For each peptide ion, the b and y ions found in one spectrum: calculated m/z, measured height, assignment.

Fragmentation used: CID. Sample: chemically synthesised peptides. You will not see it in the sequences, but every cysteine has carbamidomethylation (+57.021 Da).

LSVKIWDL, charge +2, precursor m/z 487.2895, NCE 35
860.488	30 <y7>
842.477	98 <b7>
773.456	100 <y6>
727.450	61 <b6>
674.387	38 <y5>
546.292	8 <y4>
541.371	25 <b5>
433.208	17 <y3>
430.747	38 <y7++>
428.287	9 <b4>
421.742	67 <b7++>
387.231	7 <y6++>
364.229	2 <b6++>
300.192	6 <b3>
247.129	38 <y2>
201.123	43 <b2>

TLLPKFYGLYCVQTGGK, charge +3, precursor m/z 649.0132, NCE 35
1196.671	3 <b10>
1033.608	14 <b9>
922.492	1 <y16++>
920.524	4 <b8>
912.424	13 <y8>
899.963	4 <b16++>
871.453	4 <b15++>
865.950	86 <y15++>
863.503	2 <b7>
842.942	8 <b14++>
809.408	100 <y14++>
792.418	14 <b13++>
760.882	2 <y13++>
749.361	27 <y7>
728.389	10 <b12++>
700.439	1 <b6>
678.855	13 <b11++>
623.300	1 <y11++>
598.839	16 <b10++>
589.330	19 <y6>
541.769	2 <y10++>
517.308	9 <b9++>
513.258	2 <y9++>
490.262	12 <y5>
456.716	23 <y8++>
375.184	7 <y7++>
362.203	8 <y4>
328.223	10 <b3>
261.156	2 <y3>
215.139	12 <b2>

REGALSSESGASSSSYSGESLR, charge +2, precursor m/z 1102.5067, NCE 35
1918.862	33 <y20>
1916.810	11 <b20>
1861.841	4 <y19>
1829.778	52 <b19>
1790.804	5 <y18>
1700.736	9 <b18>
1677.720	16 <y17>
1643.714	20 <b17>
1590.688	12 <y16>
1556.682	27 <b16>
1503.656	12 <y15>
1393.619	16 <b15>
1374.613	97 <y14>
1306.587	19 <b14>
1287.581	33 <y13>
1230.560	9 <y12>
1219.555	17 <b13>
1159.523	15 <y11>
1132.523	20 <b12>
1072.491	48 <y10>
1045.491	27 <b11>
1024.456	13 <y21++>
1015.451	16 <b21++>
985.458	23 <y9>
974.454	32 <b10>
959.935	4 <y20++>
958.909	15 <b20++>
931.424	4 <y19++>
917.432	29 <b9>
915.393	5 <b19++>
898.427	23 <y8>
895.906	11 <y18++>
850.872	27 <b18++>
839.364	13 <y17++>
830.400	100 <b8>
822.361	9 <b17++>
811.394	21 <y7>
795.848	8 <y16++>
778.845	8 <b16++>
752.332	7 <y15++>
701.358	12 <b7>
697.313	5 <b15++>
687.810	5 <y14++>
653.797	1 <b14++>
648.331	8 <y6>
644.294	11 <y13++>
615.784	4 <y12++>
614.326	13 <b6>
610.281	5 <b13++>
580.265	4 <y11++>
566.765	3 <b12++>
561.299	9 <y5>
527.294	12 <b5>
523.249	1 <b11++>
504.278	5 <y4>
414.210	5 <b4>
375.235	29 <y3>
343.172	8 <b3>

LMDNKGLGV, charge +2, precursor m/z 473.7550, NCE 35
833.419	10 <y8>
829.424	6 <b8>
772.402	15 <b7>
702.378	100 <y7>
659.318	1 <b6>
602.297	3 <b5>
587.351	7 <y6>
417.213	8 <y8++>
415.215	51 <b8++>
360.159	4 <b3>
345.213	5 <y4>
288.192	2 <y3>
245.132	19 <b2>
175.108	7 <y2>

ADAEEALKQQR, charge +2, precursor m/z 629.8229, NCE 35
1084.527	3 <b10>
1072.575	2 <y9>
1001.537	3 <y8>
956.468	5 <b9>
872.495	19 <y7>
828.410	2 <b8>
743.452	27 <y6>
700.315	9 <b7>
672.415	24 <y5>
594.304	6 <y10++>
587.231	9 <b6>
559.331	35 <y4>
542.767	4 <b10++>
536.791	100 <y9++>
516.194	6 <b5>
501.272	6 <y8++>
436.751	12 <y7++>
431.236	31 <y3>
414.709	3 <b8++>
387.151	4 <b4>
372.230	2 <y6++>
303.178	7 <y2>
258.108	3 <b3>

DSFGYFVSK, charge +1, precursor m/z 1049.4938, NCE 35
934.467	100 <y8>
903.388	9 <b8>
847.435	25 <y7>
816.356	24 <b7>
717.288	29 <b6>
700.366	25 <y6>
643.345	11 <y5>
570.219	16 <b5>
480.282	34 <y4>
407.156	4 <b4>
350.135	1 <b3>
333.213	9 <y3>

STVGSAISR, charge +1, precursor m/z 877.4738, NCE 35
790.442	19 <y8>
703.362	22 <b8>
689.394	100 <y7>
616.330	56 <b7>
590.326	48 <y6>
533.304	44 <y5>
503.246	100 <b6>
446.272	70 <y4>
432.209	56 <b5>
375.235	30 <y3>
345.177	22 <b4>
262.151	22 <y2>

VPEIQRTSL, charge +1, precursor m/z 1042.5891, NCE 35
943.521	8 <y8>
911.495	18 <b8>
846.468	24 <y7>
824.462	10 <b7>
723.415	30 <b6>
717.425	100 <y6>
604.341	13 <y5>
567.314	9 <b5>
476.283	5 <y4>
439.255	6 <b4>
326.171	3 <b3>